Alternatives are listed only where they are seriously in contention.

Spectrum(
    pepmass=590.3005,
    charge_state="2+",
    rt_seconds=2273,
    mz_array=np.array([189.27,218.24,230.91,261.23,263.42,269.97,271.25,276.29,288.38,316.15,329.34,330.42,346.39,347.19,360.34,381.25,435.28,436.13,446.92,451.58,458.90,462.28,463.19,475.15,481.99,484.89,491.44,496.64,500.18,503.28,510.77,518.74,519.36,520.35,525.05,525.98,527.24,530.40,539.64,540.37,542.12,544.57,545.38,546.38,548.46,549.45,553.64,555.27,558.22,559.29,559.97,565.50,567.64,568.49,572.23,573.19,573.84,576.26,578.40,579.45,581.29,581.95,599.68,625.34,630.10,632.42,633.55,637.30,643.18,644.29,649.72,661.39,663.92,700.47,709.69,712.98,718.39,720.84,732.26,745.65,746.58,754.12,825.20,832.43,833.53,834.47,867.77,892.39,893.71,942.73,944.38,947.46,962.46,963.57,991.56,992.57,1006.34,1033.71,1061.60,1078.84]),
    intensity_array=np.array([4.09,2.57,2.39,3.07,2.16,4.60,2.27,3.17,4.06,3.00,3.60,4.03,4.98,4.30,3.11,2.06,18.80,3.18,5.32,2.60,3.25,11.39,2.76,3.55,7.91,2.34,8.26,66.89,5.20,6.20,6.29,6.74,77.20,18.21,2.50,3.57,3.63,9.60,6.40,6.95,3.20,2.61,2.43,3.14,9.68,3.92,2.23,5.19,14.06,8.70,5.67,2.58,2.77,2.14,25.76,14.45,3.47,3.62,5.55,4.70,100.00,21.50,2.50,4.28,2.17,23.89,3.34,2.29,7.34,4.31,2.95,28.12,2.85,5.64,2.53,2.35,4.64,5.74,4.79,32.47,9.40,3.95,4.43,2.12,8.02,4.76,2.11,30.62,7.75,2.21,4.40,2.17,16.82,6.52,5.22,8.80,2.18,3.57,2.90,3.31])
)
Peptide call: TSVM[Oxidation]LIGDEAK
Confidence in the match: confident
PTMs: oxidation on M4
Error: +1.0 ppm
Bonds covered: 8 of 10
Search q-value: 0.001
Protein match: Alanine--tRNA ligase (alaS, A0A1M5ZIY5)
Position in protein: 284-294
Protein's organism: Butyrivibrio fibrisolvens
Measured neutral mass: 1178.586 Da
Residues whose order the peaks leave open: T1-S2, A10-K11
Annotated peaks:
p-18^2	581.29
y5	519.36
y9^2	496.64
y7	745.65
y8	892.39
b6	661.39
y6	632.42
b4	435.28
y5 iso1	520.35
b9	962.46
y4	462.28
b5	548.46
b5-18	530.40
y7 iso1	746.58
b8	833.53
b9 iso1	963.57
b7-18	700.47
y9	991.56
b8 iso1	834.47
b7	718.39
b2	189.27
b5 iso1	549.45
y6 iso1	633.55
b4 iso1	436.13
y10-17	1061.60
y4 iso1	463.19
y2	218.24

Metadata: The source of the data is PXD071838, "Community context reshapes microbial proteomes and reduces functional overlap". Digestion: trypsin. Spectra were acquired by CID fragmentation. Fragment tolerance: 0.5 m/z.